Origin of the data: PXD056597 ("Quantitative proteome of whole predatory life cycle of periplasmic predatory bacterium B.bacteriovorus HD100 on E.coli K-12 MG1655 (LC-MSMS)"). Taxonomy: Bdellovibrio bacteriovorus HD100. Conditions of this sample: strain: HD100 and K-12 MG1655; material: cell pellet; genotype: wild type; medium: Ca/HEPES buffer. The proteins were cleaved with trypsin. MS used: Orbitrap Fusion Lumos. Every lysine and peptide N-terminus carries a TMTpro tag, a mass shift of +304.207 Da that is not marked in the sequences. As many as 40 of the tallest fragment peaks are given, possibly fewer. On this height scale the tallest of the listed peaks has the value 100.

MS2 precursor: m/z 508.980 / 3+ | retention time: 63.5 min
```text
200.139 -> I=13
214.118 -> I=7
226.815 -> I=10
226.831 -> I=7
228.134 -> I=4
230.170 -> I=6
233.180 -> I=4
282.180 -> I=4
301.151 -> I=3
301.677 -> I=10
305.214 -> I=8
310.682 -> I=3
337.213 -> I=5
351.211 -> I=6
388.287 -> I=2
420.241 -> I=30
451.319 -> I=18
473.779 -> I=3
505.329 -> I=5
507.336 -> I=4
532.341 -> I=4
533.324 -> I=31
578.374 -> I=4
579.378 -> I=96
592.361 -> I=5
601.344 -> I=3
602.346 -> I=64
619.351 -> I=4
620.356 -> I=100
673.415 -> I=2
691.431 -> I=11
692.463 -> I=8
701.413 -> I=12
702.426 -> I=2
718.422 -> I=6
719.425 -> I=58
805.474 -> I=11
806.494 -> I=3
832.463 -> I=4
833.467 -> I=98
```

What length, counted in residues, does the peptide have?
The peptide is 9 residues long.

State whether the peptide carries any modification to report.
Nope.

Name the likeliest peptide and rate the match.
DISVNIAGK (0.99)

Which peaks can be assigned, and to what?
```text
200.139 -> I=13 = int. NI-28
214.118 -> I=7 = int. VN
226.815 -> I=10 = ?
226.831 -> I=7 = ?
228.134 -> I=4 = int. NI
230.170 -> I=6 = ?
233.180 -> I=4 = ?
282.180 -> I=4 = ?
301.151 -> I=3 = int. SVN
301.677 -> I=10 = ?
305.214 -> I=8 = intact tag
310.682 -> I=3 = ?
337.213 -> I=5 = ?
351.211 -> I=6 = ?
388.287 -> I=2 = ?
420.241 -> I=30 = b1
451.319 -> I=18 = y1
473.779 -> I=3 = ?
505.329 -> I=5 = a2
507.336 -> I=4 = ?
532.341 -> I=4 = ?
533.324 -> I=31 = b2
578.374 -> I=4 = ?
579.378 -> I=96 = y3
592.361 -> I=5 = a3
601.344 -> I=3 = ?
602.346 -> I=64 = b3-18
619.351 -> I=4 = ?
620.356 -> I=100 = b3
673.415 -> I=2 = ?
691.431 -> I=11 = a4
692.463 -> I=8 = y4
701.413 -> I=12 = b4-18
702.426 -> I=2 = ?
718.422 -> I=6 = ?
719.425 -> I=58 = b4
805.474 -> I=11 = a5
806.494 -> I=3 = ?
832.463 -> I=4 = ?
833.467 -> I=98 = b5
```